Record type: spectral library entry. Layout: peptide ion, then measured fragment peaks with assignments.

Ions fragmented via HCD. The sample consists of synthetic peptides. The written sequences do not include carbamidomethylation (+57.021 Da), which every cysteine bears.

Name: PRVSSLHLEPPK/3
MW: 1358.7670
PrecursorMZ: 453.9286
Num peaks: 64
110.0714 21 imm(H)
120.0809 4
129.1023 15 y_1-H2O+
130.0862 3 y_1-NH3+
136.0757 5
143.1178 3
147.1128 9 y_1+
171.1125 2 y_3++
199.1804 17
212.1392 2
213.1233 9
215.1391 2 internal LE-CO
217.1361 2
226.1548 4 y_2-H2O+
227.1751 6
242.1499 3
243.1331 2 internal LE
244.1654 10 y_2+
249.1595 3
306.6947 3
323.2067 3 y_3-H2O+
340.1855 2 internal LEP
340.5255 4
341.2180 54 y_3+
360.7054 23 y_6++
367.1973 2
372.8763 7
375.2240 18
389.2216 54 b_7++
407.2293 5
431.7653 4
432.2213 2
444.7435 4
445.7641 22 b_8++
447.9269 14 precursor-H2O+++
448.2574 17 precursor-NH3+++
452.2502 8 y_4-H2O+
470.2605 8 y_4+
495.2528 4
496.2906 5
501.7766 2 b_9-NH3++
510.2850 100 b_9++
527.2928 7 b_5+
529.8263 4
530.7726 6
539.3301 4
542.7772 5
545.2332 2
558.8120 76 b_10++
560.2775 13
583.3445 21 y_5+
595.3070 3
607.3390 6 b_11++
612.3831 7 a_6+
616.3441 6
623.3228 3
623.8325 2
624.3073 7
640.3773 38 b_6+
680.3248 25
720.4041 4 y_6+
777.4370 5 b_7+
793.4104 2
1019.5626 8 b_9+
Probability: 99%